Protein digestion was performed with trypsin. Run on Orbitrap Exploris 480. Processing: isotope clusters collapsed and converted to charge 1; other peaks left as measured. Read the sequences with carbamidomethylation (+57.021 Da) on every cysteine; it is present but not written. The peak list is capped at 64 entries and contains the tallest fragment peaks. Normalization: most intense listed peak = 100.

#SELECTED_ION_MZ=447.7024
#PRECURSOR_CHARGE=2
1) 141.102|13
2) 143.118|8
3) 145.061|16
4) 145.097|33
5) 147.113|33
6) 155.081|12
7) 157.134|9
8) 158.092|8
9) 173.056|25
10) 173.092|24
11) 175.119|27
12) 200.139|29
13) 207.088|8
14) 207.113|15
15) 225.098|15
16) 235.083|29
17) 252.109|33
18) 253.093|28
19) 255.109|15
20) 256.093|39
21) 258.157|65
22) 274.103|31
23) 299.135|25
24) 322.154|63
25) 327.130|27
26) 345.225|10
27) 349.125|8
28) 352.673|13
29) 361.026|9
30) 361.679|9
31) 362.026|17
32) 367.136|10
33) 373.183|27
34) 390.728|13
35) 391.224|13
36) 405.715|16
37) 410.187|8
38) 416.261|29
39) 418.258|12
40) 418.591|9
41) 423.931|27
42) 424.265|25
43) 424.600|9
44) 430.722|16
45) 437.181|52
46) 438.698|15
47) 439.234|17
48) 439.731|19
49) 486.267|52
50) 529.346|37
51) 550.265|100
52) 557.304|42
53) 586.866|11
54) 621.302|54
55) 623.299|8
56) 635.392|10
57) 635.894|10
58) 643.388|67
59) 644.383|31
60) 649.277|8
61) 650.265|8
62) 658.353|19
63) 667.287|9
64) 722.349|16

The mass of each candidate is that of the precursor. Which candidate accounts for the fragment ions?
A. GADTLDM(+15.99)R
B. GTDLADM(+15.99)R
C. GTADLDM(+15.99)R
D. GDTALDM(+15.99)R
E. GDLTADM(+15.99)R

D (GDTALDM(+15.99)R). b and y ions that find a matching peak: 4 for A, 5 for B, 4 for C, 9 for D and 6 for E.

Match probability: 0.99
Peak identities: 550.265 is y(4), 258.157 is y(2)-CH4SO, 322.154 is y(2), 621.302 is y(5), 486.267 is y(4)-CH4SO, 437.181 is y(3), 557.304 is y(5)-CH4SO, 256.093 is b(3)-H2O, 274.103 is b(3), 373.183 is y(3)-CH4SO, 175.119 is y(1), 327.130 is b(4)-H2O, 173.056 is b(2), 658.353 is y(6)-CH4SO, 722.349 is y(6), 145.061 is a(2), 438.698 is prec-H2O(2+), 352.673 is y(6)-H2O(2+), 361.679 is y(6)(2+), 158.092 is y(1)-NH3, 410.187 is y(7)-H2O(2+)